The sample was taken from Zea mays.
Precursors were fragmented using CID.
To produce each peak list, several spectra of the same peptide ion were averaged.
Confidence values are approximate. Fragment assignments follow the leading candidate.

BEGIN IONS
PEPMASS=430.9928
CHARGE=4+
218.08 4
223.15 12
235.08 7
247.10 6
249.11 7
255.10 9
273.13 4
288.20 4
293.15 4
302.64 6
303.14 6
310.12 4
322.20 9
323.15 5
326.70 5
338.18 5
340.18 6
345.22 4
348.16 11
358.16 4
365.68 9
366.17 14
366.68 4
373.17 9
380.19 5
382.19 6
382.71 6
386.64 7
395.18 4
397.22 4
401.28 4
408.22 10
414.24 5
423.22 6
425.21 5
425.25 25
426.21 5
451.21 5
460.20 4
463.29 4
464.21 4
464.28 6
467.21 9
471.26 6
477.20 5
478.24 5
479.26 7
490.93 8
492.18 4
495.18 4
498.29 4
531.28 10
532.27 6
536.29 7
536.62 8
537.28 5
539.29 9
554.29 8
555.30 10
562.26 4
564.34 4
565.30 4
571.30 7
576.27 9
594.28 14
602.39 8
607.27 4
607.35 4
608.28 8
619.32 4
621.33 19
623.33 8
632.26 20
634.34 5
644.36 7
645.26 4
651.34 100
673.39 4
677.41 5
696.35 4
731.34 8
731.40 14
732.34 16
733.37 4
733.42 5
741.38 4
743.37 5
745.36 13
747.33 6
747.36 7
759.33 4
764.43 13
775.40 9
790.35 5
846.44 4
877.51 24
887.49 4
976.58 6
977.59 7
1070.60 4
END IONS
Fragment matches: 651.34 y5, 425.25 y3, 877.51 y7, 366.17 int. HEV, 745.36 b6, 764.43 y6, 223.15 a2, 348.16 int. HEV-H2O, 408.22 y3-NH3, 373.17 b6++, 536.62 y13+++, 608.28 b5, 554.29 y4, 490.93 y12+++, 249.11 b6+++, 479.26 b4, 536.29 y4-H2O, 977.59 y8 isotope, 340.18 int. IPE, 976.58 y8, 382.71 y6++, 634.34 y5-NH3, 380.19 b3, 537.28 y4-NH3, 463.29 int. HVII, 1070.60 b9, 288.20 y2
Best hit: LHEVEHVIIPEHLR [99%]
Molecular formula: C78H125N23O21
Calculated mass: 1719.9420 Da
Explained intensity: 42%
Bond coverage: 12 of 13
Stretches of unproven order: L13-R14